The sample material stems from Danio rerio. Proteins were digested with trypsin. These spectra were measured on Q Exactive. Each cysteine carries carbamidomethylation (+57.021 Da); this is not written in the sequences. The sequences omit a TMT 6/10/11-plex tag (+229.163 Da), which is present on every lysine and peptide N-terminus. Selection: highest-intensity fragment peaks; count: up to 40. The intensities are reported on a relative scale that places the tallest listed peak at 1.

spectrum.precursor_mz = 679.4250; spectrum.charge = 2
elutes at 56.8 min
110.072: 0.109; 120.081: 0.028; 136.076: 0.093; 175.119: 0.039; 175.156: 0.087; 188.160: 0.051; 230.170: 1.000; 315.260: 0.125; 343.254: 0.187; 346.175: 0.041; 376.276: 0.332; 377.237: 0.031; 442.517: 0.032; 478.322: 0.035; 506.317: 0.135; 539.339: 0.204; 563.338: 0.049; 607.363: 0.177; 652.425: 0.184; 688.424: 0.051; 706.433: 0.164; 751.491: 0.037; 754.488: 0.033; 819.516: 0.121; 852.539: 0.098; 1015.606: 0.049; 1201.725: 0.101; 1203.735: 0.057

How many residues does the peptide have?
Number of residues: 7.

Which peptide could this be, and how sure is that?
1) LYTVIYK [99%]

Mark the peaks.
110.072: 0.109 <?>; 120.081: 0.028 <?>; 136.076: 0.093 <Y immonium>; 175.119: 0.039 <?>; 175.156: 0.087 <?>; 188.160: 0.051 <?>; 230.170: 1.000 <whole tag>; 315.260: 0.125 <a1>; 343.254: 0.187 <b1>; 346.175: 0.041 <?>; 376.276: 0.332 <y1>; 377.237: 0.031 <?>; 442.517: 0.032 <?>; 478.322: 0.035 <a2>; 506.317: 0.135 <b2>; 539.339: 0.204 <y2>; 563.338: 0.049 <?>; 607.363: 0.177 <b3>; 652.425: 0.184 <y3>; 688.424: 0.051 <b4-H2O>; 706.433: 0.164 <b4>; 751.491: 0.037 <y4>; 754.488: 0.033 <?>; 819.516: 0.121 <b5>; 852.539: 0.098 <y5>; 1015.606: 0.049 <y6>; 1201.725: 0.101 <?>; 1203.735: 0.057 <?>